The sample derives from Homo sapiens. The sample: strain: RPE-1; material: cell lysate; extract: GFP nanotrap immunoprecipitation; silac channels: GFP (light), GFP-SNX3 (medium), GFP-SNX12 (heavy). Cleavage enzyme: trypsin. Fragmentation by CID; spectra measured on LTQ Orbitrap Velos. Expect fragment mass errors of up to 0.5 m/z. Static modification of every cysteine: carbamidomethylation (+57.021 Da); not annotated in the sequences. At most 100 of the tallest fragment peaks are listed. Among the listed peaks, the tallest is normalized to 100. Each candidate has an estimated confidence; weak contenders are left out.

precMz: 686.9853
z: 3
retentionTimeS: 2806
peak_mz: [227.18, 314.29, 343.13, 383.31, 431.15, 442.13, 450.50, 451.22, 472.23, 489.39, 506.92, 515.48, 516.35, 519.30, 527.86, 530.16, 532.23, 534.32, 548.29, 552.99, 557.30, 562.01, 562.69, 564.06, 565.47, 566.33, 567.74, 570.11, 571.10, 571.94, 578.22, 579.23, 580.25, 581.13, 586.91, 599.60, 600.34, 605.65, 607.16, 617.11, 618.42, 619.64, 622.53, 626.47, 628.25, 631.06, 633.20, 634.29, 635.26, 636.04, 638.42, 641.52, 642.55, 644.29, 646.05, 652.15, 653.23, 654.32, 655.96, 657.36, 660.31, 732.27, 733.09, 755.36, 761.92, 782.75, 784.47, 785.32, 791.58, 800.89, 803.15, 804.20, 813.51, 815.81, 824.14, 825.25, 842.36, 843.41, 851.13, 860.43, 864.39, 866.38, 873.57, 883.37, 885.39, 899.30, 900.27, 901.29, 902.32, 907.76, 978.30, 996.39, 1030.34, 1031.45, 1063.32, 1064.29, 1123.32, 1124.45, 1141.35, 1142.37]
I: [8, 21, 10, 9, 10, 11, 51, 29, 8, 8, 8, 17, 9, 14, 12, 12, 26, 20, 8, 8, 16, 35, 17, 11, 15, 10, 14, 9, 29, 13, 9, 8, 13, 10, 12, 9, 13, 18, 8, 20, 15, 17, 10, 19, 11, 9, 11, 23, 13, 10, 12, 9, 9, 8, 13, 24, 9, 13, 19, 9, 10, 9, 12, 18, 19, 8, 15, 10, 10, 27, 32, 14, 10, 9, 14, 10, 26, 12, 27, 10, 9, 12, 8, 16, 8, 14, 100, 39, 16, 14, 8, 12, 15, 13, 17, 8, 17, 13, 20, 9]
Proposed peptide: EDITHTYK(+8.01)YPEGSSEER(+10.01) (0.99)
PTMs: a heavy SILAC label on K8 and a heavy SILAC label on R17 | Theoretical neutral mass: 2057.9297 Da | Precursor mass error: +2.1 ppm | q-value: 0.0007 | Protein match: Protein-glutamine gamma-glutamyltransferase 2 (TGM2, P21980) | Location: 437-453 | Observed mass: 2057.934 Da | Residues whose order the peaks leave open: E1-D2, I3-T4, T6-Y7, E11-G12, S14-E15, E16-R17
Annotated peaks:
450.50  y8++
530.16  y4+
532.23  y9++
562.01  y14-H2O+++
580.25  b9++
600.34  y10++
617.11  y5+
732.27  y12++
800.89  y13++
803.15  y7+
804.20  y7+ 13C
873.57  b15++
900.27  y8+
901.29  y8+ 13C
907.76  y15++
978.30  b8-H2O+
996.39  b8+
1063.32  y9+
1064.29  y9+ 13C